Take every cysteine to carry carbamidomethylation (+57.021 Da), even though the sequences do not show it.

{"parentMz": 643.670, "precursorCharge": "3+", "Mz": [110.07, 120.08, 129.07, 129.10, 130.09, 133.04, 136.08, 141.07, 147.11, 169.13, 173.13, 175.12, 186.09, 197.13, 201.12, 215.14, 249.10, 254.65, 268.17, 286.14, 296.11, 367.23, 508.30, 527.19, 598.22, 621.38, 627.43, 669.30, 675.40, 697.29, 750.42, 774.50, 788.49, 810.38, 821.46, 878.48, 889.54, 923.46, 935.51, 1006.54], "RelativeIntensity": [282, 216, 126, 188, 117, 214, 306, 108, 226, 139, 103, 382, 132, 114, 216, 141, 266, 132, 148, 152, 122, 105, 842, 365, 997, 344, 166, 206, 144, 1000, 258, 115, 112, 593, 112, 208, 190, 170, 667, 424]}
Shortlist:
* (pyro)-QHYDAVLLAGGAELPVHR, 99%
Modifications: cyclisation to pyroglutamate on the N-terminus; Chemical formula: C87H133N25O25; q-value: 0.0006; Measured neutral mass: 1927.988 Da; Residues the ladder does not order: Q1-H2, Y3-D4, P15-H17
What each peak is:
110.07 → Imm-H
129.07 → internal-AG
136.08 → Imm-Y
169.13 → internal-PV-CO
175.12 → y1
186.09 → internal-AGG
197.13 → internal-PV
249.10 → b2
254.65 → y4++
286.14 → internal-DAV
508.30 → y4
527.19 → b4
598.22 → b5
621.38 → y5
669.30 → a6
697.29 → b6
750.42 → y6
810.38 → b7
821.46 → y7
878.48 → y8
923.46 → b8
935.51 → y9
1006.54 → y10

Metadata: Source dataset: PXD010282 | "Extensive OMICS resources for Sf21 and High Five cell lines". Species listed for the study: Spodoptera frugiperda and Trichoplusia ni. Sample conditions: strain: Sf21; material: cells; extract: tryptic peptides, high pH reversed-phase prefractionated; method: MaxQuant Andromeda peak list, HCD FTMS. Cleaved with trypsin. Peaks come from MaxQuant's processed lists, in which most multiply charged fragments are given as 1+.